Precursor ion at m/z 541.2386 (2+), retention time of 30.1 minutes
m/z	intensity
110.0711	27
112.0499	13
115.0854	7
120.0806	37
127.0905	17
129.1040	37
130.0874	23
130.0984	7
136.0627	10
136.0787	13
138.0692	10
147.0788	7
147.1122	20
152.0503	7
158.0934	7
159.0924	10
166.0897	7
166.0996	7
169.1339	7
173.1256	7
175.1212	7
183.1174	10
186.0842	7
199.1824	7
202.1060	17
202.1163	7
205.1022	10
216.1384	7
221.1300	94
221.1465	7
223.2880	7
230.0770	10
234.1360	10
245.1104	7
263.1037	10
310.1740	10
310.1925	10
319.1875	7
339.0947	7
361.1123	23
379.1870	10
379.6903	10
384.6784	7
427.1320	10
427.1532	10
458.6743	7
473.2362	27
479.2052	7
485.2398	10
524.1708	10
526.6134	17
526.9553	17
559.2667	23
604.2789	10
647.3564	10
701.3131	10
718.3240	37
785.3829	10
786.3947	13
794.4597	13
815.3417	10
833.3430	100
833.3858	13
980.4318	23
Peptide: TFDNMYYK
Conf.: 0.99
Other possibilities: n/a
Modified residues: none
Formula: C50H68N10O15S
Cleavages seen: 7 of 7
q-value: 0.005
Measured neutral mass: 1080.463 Da
Identified fragments:
ion	m/z
imm. F	120.08
y1-NH3	130.09
y1	147.11
a2	221.13
int DN	230.08
int FD	263.10
y2	310.17
y3	473.24
y4	604.28
y5	718.32
y6-H2O	815.34
y6	833.34
y7	980.43

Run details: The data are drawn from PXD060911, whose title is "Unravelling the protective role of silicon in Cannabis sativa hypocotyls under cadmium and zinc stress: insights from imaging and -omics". Source species: Cannabis sativa. Conditions of this sample: material: hypocotyl; treatment: cadmium + silicon. Peptides were produced with trypsin as the protease. Which instrument and fragmentation? TripleTOF 6600 and CID.